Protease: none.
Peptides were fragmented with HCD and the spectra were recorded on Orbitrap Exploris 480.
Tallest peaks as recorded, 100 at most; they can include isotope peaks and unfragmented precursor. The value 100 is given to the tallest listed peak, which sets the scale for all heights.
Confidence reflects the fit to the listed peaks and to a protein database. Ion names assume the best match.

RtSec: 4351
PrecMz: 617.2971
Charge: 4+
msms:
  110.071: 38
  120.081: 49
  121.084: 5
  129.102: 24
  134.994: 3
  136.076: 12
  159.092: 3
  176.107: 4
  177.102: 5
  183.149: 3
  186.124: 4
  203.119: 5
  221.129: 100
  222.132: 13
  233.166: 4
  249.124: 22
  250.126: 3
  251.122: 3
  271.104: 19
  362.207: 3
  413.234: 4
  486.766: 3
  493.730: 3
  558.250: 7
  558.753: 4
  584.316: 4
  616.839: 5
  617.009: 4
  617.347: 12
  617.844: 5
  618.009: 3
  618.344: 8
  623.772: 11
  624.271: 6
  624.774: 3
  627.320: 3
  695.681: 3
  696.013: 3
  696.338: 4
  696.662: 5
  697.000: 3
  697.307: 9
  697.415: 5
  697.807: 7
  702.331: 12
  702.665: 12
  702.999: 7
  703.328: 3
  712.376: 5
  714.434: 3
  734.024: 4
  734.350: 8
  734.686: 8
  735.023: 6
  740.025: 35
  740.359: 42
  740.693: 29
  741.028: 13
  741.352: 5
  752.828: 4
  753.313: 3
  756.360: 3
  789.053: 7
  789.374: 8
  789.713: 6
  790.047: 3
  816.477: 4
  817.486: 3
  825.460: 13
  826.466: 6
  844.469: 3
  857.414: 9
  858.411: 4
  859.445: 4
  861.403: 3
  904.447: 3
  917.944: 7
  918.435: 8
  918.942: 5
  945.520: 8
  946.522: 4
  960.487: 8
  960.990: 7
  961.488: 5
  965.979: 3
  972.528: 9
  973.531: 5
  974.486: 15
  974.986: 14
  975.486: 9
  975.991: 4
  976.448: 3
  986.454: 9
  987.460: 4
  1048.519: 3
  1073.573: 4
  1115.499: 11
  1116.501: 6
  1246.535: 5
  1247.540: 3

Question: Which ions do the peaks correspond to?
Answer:
* 271.104 = y2
* 627.320 = y5
* 756.360 = y6
* 857.414 = y7
* 986.454 = y8
* 493.730 = y8^2
* 1115.499 = y9
* 558.250 = y9^2
* 1246.535 = y10
* 623.772 = y10^2
* 697.307 = y11^2
* 702.331 = y18^3
* 740.025 = y19^3
* 789.053 = y20^3
* 249.124 = b2
* 362.207 = b3
* 816.477 = b8
* 945.520 = b9
* 1073.573 = b10
* 752.828 = y12-17^2
* 221.129 = a2
* 110.071 = imm. H
* 120.081 = imm. F
* 121.084 = imm. F 13C
* 222.132 = a2 13C
* 250.126 = b2 13C
* 558.753 = y9^2 13C
* 624.271 = y10^2 13C
* 624.774 = y10^2 13C2
* 697.807 = y11^2 13C
* 702.665 = y18^3 13C
* 702.999 = y18^3 13C2
* 703.328 = y18^3 13C3
* 740.359 = y19^3 13C
* 740.693 = y19^3 13C2
* 741.028 = y19^3 13C3
* 817.486 = b8 13C
* 858.411 = y7 13C
* 946.522 = b9 13C
* 987.460 = y8 13C
* 1116.501 = y9 13C
* 1247.540 = y10 13C

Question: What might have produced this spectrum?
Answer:
- TFILRGGAEQFMEETERSLHD | 99%

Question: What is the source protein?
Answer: T-complex protein 1 subunit eta (CCT7, Q99832, Homo sapiens), residues 371 to 391.

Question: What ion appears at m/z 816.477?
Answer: Ion b8 is the peak at m/z 816.477: the first 8 residues (TFILRGGA), charge 1+.

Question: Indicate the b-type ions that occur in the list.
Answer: b2, b3, b8, b9 and b10.

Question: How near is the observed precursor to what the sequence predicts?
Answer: The computed m/z is 617.2984; the error is therefore -2.1 ppm.